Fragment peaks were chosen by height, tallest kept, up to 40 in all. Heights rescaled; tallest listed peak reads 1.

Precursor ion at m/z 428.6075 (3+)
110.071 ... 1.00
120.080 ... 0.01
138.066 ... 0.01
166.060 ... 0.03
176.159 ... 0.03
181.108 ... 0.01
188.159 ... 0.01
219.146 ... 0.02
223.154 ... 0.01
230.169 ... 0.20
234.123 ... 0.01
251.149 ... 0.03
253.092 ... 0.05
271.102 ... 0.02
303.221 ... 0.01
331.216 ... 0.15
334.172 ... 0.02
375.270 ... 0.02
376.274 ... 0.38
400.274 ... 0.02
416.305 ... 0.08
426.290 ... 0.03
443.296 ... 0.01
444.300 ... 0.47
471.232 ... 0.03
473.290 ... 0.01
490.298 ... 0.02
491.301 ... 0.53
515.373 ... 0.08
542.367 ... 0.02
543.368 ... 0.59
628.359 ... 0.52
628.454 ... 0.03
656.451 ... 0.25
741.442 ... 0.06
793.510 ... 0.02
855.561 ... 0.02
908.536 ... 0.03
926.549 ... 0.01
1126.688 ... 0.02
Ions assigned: 376.274 (y1 +K[TMT6plex]), 491.301 (y2 +D), 628.359 (y3 +H), 741.442 (y4 +L), 331.216 (b1 +[TMT6plex]-T), 444.300 (b2 +I), 543.368 (b3 +V), 656.451 (b4 +L), 793.510 (b5 +H), 908.536 (b6 +D), 473.290 (y2-H2O), 426.290 (b2-H2O), 303.221 (a1), 416.305 (a2), 515.373 (a3), 628.454 (a4), 223.154 (int LH-CO), 251.149 (int LH), 253.092 (int HD), 110.071 (immonium H), 230.169 (tag ion)
Likeliest peptide: [TMT6plex]-TIVLHDK[TMT6plex]
ID confidence: near certain, 99%
Could also be: -
PTMs: a TMT 6/10/11-plex tag on the N-terminus and a TMT 6/10/11-plex tag on K7
Precursor error: -0.6 ppm
Intensity explained: 93%
Bond coverage: 6 of 6
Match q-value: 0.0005
Source protein: Nucleoredoxin (NEMVEDRAFT_v1g184789, A7S2B8)
Location: 274-280
Residues the ladder does not order: none

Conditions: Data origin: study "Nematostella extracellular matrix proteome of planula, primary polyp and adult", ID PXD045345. Origin (species): Nematostella vectensis. Conditions of this sample: material: decellularized mesoglea (extracellular matrix). Enzymatic digestion was performed using trypsin. Instrument of acquisition: Q Exactive.